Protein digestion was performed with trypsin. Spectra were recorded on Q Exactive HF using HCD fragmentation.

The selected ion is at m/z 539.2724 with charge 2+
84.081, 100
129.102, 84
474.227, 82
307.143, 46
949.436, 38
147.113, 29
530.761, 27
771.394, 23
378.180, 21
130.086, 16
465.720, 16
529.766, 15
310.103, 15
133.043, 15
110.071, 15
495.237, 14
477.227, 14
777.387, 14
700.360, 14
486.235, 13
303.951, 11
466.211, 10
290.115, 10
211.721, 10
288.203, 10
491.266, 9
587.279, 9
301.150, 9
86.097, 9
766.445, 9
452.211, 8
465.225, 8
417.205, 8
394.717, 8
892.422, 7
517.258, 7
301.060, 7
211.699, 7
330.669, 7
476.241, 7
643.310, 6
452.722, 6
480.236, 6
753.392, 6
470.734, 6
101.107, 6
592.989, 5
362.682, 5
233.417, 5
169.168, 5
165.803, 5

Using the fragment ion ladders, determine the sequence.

Precursor at m/z 539.2724 and 2+, hence neutral mass 1076.530 Da.

Reading the y ions from the C-terminus, with water plus a proton (19.018) as the start:
y1 147.113: +128.095 = K
y2 307.143: +160.030 = C(+57.02)
y3 378.180: +71.037 = A
y4 491.266: +113.086 = L/I
y(n) 777.387: +286.121 = a gap of unknown composition
y(n) 892.422: +115.035 = D
y(n) 949.436: +57.014 = G
Final y -> MH+: 128.10 = K

Stepping through the b ions from the N-terminus, beginning from a proton (1.007):
b(n) 301.150: +300.143 = a gap of unknown composition
b(n) 587.279: +286.129 = a gap of unknown composition
b(n) 700.360: +113.081 = L/I
b(n) 771.394: +71.034 = A
Taking water and the last b ion from MH+ leaves 288.13 = maybe C(+57.02) + K; order not shown

Result: KGD[286.129]LAC[Carbamidomethyl]K, incomplete where a mass is shown. Any L could be I.

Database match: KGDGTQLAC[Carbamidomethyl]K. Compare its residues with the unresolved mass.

The gap of 286.129 is GTQ, calculated 286.128.
Calculated mass 1076.528 Da; observed 1076.530 Da.

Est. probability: 0.99
Matched peaks:
| m/z | ion |
|---|---|
| 84.081 | imm. K-NH3 |
| 86.097 | imm. L/I |
| 101.107 | a1 |
| 129.102 | y1-H2O |
| 130.086 | y1-NH3 |
| 133.043 | imm. C(cam) |
| 147.113 | y1 |
| 290.115 | y2-NH3 |
| 301.150 | b3 |
| 307.143 | y2 |
| 378.180 | y3 |
| 466.211 | b9²⁺ |
| 491.266 | y4 |
| 530.761 | p-NH3²⁺ |
| 587.279 | b6 |
| 700.360 | b7 |
| 753.392 | b8-H2O |
| 771.394 | b8 |
| 777.387 | y7 |
| 892.422 | y8 |
| 949.436 | y9 |